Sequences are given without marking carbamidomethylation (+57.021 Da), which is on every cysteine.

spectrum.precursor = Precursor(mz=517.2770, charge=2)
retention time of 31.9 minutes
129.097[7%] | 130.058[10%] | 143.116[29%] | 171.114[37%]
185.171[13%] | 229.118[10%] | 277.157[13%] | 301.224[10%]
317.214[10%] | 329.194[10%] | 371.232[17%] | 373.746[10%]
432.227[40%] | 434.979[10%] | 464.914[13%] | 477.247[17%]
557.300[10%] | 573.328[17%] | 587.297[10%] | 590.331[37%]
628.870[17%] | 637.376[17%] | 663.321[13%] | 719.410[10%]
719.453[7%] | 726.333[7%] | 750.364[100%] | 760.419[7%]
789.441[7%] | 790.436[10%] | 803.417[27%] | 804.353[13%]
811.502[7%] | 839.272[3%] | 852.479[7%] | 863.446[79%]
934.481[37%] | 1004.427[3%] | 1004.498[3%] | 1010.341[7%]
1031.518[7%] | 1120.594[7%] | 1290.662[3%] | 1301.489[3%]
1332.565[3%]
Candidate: VALCLCLGK, probability 90%
Molecular formula: C44H80N12O12S2
Matched intensity: 53%
Cleavages seen: 6 of 8
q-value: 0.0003
Measured neutral mass: 1032.539 Da
Order not fixed by the main ion series: L7-K9
Peak annotations:
143.116  a2
171.114  b2
317.214  y3
432.227  y7^2
477.247  y4
590.331  y5
750.364  y6
863.446  y7
934.481  y8

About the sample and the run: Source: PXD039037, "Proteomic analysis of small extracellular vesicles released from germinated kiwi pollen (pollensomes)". Species sampled: Actinidia chinensis. The sample: material: extracellular vesicles from pollen; treatment: germinated pollen; medium: germination medium (10% sucrose, boric acid, calcium nitrate). The protease used was trypsin. Run on TripleTOF 6600.